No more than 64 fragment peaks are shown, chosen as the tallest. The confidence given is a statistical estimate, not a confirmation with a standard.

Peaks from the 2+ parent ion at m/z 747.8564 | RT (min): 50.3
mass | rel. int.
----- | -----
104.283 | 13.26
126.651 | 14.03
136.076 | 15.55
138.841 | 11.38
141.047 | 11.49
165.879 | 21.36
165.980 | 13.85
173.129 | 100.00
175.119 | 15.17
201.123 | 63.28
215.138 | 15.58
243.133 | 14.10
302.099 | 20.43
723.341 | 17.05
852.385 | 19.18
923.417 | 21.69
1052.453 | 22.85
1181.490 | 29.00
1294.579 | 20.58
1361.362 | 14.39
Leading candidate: TVIEEAEEQGFSR
Estimated probability: 0.99
Modified residues: none; Chemical formula: C63H99N17O25; Precursor error: -1.0 ppm; Matched intensity: 71%; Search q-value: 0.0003
Fragment ions:
y1 175.119
y6 723.341
y7 852.385
y8 923.417
y9 1052.453
y10 1181.490
y11 1294.579
b2 201.123
a2 173.129
IE-CO internal 215.138
IE internal 243.133

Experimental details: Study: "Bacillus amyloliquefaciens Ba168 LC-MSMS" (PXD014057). Organism(s): Bacillus amyloliquefaciens. Experimental condition: strain: Ba168 (CGMCC 6462); material: culture supernatant proteins; medium: inorganic nitrogen medium (glucose, ammonium sulfate); time: 72 h; extract: ammonium sulfate precipitate, tryptic digest. The digestion used trypsin. Acquisition was done on Q Exactive.